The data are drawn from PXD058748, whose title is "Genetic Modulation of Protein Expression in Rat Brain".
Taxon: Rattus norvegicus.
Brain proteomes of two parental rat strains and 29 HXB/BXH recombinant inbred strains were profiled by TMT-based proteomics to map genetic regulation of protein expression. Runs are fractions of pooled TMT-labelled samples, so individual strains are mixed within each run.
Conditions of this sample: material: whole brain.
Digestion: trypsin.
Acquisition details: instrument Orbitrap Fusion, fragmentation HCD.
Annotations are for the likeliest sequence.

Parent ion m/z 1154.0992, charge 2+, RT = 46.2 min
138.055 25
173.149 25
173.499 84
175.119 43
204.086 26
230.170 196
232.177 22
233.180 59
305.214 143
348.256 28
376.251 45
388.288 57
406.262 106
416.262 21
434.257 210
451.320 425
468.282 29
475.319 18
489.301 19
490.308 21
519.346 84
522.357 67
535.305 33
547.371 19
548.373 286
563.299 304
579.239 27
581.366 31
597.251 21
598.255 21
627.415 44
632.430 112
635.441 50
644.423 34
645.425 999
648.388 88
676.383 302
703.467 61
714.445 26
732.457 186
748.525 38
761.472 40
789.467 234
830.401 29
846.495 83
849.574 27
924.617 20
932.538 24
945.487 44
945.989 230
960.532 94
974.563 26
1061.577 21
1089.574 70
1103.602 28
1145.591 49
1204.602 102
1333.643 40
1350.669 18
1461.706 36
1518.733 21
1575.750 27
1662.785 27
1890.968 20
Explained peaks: y1 = 451.320; y2 = 548.373; y3 = 645.425; y4 = 732.457; y6 = 974.563; y7 = 1103.602; y11 = 1518.733; b1 = 434.257; b2 = 563.299; b3 = 676.383; b4 = 789.467; b5 = 846.495; b6 = 960.532; b7 = 1089.574; b8 = 1204.602; b9 = 1333.643; b10 = 1461.706; b11 = 1575.750; b12 = 1662.785; y3-H2O = 627.415; y4-H2O = 714.445; a1 = 406.262; a2 = 535.305; a3 = 648.388; a4 = 761.472; a6 = 932.538; a7 = 1061.577; prec-NH3++ = 1145.591; intact tag = 305.214
First choice: [+304.2071]-EELLGNEDEQNSPPK[+304.2071] 99%
Mods: a TMTpro tag on the N-terminus and a TMTpro tag on K15; Calculated mass: 2306.1887 Da; Mass error: -2.1 ppm; Bonds covered: 14 of 14; Species: Rattus norvegicus